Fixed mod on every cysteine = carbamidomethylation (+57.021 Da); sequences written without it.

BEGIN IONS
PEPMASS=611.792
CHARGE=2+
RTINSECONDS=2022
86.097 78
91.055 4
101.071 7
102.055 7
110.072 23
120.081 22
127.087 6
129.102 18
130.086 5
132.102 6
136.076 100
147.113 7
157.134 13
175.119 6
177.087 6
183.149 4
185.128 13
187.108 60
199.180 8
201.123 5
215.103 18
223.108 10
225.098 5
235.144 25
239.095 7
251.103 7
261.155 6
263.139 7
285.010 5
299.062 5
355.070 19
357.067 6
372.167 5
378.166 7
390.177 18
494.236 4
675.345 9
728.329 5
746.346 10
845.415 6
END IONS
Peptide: DVYVENIHSF
Conf.: medium
Interpreted peaks: 86.097 = imm L/I, 102.055 = imm E, 110.072 = imm H, 120.081 = imm F, 136.076 = imm Y, 187.108 = a2, 215.103 = b2, 225.098 = int(HS), 235.144 = int(VY-CO), 263.139 = int(VY), 372.167 = y3-H2O, 378.166 = b3, 390.177 = y3, 494.236 = int(ENIH), 728.329 = y6-H2O, 746.346 = y6, 845.415 = y7

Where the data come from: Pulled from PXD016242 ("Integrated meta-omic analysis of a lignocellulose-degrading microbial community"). Experimental condition: organism: SEM1b microbial consortium (Ruminiclostridium thermocellum, Coprothermobacter proteolyticus, Methanothermobacter thermautotrophicus and others); material: cells from culture; medium: spruce cellulose medium; time: 38 h. The protease here was trypsin. Spectra were acquired by HCD fragmentation; the instrument was Q Exactive.